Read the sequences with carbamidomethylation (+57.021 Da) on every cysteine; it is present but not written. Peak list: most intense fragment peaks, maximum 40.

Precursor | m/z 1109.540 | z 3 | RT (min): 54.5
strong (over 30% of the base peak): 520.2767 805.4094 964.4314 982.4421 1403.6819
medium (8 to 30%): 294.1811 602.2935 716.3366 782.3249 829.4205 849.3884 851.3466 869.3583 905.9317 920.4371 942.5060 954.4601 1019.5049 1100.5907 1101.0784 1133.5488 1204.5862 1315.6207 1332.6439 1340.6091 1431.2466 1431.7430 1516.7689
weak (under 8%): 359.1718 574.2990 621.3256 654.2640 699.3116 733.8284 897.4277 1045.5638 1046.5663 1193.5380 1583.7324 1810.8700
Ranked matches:
1) CIGADHGASIPGGFSGVNIIAQANVDPSTPEFK (prob. 0.99)
Modified residues: only the fixed ones
Calculated mass: 3325.6037 Da
Backbone bonds with an ion: 19 of 32
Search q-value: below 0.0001
Source protein: Branched-chain amino acid ABC transporter, amino acid-binding protein (FRAAL3527, Q0RJZ0)
Residues: 302-334
Residues whose order the peaks leave open: C1-H6, G7-A8, P11-G13, S15-V17, P27-S28, P30-E31, F32-K33
Fragment assignments: y2 at 294.1811, int. PGGF at 359.1718, y4 at 520.2767, y5 at 621.3256, b6 at 654.2640, b16-H2O++ at 733.8284, b8 at 782.3249, y7 at 805.4094, b18++ at 849.3884, b9-H2O at 851.3466, b9 at 869.3583, b19++ at 905.9317, y8 at 920.4371, b10-H2O at 964.4314, b10 at 982.4421, y9 at 1019.5049, y10 at 1133.5488, b13 at 1193.5380, y11 at 1204.5862, y12-NH3 at 1315.6207, y12 at 1332.6439, b14 at 1340.6091, y13 at 1403.6819, y14 at 1516.7689, b17 at 1583.7324, b19 at 1810.8700

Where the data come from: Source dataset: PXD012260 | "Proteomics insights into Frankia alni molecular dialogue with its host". The origin of the sample is Frankia alni ACN14a. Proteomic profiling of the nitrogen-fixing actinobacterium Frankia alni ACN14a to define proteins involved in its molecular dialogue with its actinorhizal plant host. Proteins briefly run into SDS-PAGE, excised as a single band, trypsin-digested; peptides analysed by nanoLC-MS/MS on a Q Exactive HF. Recorded for this sample: strain: ACN14a. Proteins were proteolysed with trypsin.